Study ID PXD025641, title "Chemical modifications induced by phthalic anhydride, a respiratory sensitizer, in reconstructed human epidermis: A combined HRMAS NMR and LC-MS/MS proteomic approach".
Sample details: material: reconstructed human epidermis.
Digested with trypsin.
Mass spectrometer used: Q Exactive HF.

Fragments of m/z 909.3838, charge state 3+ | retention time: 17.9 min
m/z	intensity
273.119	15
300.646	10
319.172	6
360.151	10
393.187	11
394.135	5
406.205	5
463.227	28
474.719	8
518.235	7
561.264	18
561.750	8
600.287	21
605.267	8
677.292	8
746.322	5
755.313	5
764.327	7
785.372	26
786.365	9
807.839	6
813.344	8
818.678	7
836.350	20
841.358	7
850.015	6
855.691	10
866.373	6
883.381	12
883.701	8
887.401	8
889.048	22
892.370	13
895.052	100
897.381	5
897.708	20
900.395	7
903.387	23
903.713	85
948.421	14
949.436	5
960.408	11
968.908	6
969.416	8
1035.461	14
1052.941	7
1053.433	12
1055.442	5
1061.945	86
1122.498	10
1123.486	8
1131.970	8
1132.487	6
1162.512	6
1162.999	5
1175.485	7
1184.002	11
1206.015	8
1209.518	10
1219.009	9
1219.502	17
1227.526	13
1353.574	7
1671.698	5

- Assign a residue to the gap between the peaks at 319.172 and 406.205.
  Subtraction gives 87.033, which matches the residue mass of serine (S) (87.032).

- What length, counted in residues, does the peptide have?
  Peptide length = 28 residues.

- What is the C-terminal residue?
  Arginine, R.

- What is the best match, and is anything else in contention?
    SGQSSR[+0.9840]GEQHGSSSGSSSSYGQHGSGSR - probable

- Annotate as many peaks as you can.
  {"319.172": "y3", "406.205": "y4", "463.227": "y5", "600.287": "y6", "300.646": "y6^2+", "785.372": "y8", "393.187": "y8^2+", "948.421": "y9", "474.719": "y9^2+", "1035.461": "y10", "518.235": "y10^2+", "1122.498": "y11", "561.750": "y11^2+", "1209.518": "y12", "605.267": "y12^2+", "1353.574": "y14", "677.292": "y14^2+", "764.327": "y16^2+", "807.839": "y17^2+", "1671.698": "y18", "836.350": "y18^2+", "968.908": "y20^2+", "1061.945": "y22^2+", "1184.002": "y24^2+", "1227.526": "y25^2+", "818.678": "y25^3+", "273.119": "b3", "360.151": "b4", "1055.442": "b10", "755.313": "y16-H2O^2+", "960.408": "y20-NH3^2+", "1052.941": "y22-H2O^2+", "1053.433": "y22-NH3^2+", "1131.970": "y23-NH3^2+", "1175.485": "y24-NH3^2+", "1219.009": "y25-NH3^2+", "903.387": "prec-H2O^3+", "903.713": "prec-NH3^3+", "969.416": "y20^2+ M+1", "1219.502": "y25-NH3^2+ M+1"}